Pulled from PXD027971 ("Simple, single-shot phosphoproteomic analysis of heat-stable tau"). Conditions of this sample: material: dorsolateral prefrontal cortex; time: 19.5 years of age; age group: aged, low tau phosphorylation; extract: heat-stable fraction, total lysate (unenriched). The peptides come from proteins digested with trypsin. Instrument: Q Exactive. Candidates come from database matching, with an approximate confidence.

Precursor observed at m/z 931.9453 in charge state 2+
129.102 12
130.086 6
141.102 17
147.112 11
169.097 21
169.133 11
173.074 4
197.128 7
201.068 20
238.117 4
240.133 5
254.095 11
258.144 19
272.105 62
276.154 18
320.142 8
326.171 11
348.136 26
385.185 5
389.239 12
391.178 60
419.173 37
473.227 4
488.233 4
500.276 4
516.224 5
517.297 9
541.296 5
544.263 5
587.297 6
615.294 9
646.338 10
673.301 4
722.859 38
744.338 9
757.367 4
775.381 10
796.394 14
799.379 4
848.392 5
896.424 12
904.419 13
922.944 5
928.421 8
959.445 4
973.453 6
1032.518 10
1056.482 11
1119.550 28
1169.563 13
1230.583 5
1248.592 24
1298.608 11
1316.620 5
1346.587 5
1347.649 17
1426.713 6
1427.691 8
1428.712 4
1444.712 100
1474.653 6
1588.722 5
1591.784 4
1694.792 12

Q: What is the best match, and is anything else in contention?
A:
  APCFPVESKEEEQIEK 99%

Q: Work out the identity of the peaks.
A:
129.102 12 y1-H2O
130.086 6 y1-NH3
141.102 17 a2
147.112 11 y1
169.097 21 b2
169.133 11 int PV-CO
173.074 4 int PC-CO
197.128 7 int PV
201.068 20 int PC
238.117 4 ?
240.133 5 ?
254.095 11 b3-H2O
258.144 19 y2-H2O
272.105 62 b3
276.154 18 y2
320.142 8 ?
326.171 11 int PVE
348.136 26 int PCF
385.185 5 ?
389.239 12 y3
391.178 60 a4
419.173 37 b4
473.227 4 ?
488.233 4 a5
500.276 4 ?
516.224 5 b5
517.297 9 y4
541.296 5 int PVESK
544.263 5 ?
587.297 6 a6
615.294 9 b6
646.338 10 y5
673.301 4 int PCFPVE
722.859 38 y12++
744.338 9 b7
757.367 4 y6-H2O
775.381 10 y6
796.394 14 y13++
799.379 4 ?
848.392 5 ?
896.424 12 y15++
904.419 13 y7
922.944 5 prec-H2O++
928.421 8 ?
959.445 4 ?
973.453 6 ?
1032.518 10 y8
1056.482 11 ?
1119.550 28 y9
1169.563 13 ?
1230.583 5 y10-H2O
1248.592 24 y10
1298.608 11 ?
1316.620 5 ?
1346.587 5 b12
1347.649 17 y11
1426.713 6 y12-H2O
1427.691 8 y12-NH3
1428.712 4 ?
1444.712 100 y12
1474.653 6 b13
1588.722 5 ?
1591.784 4 y13
1694.792 12 y14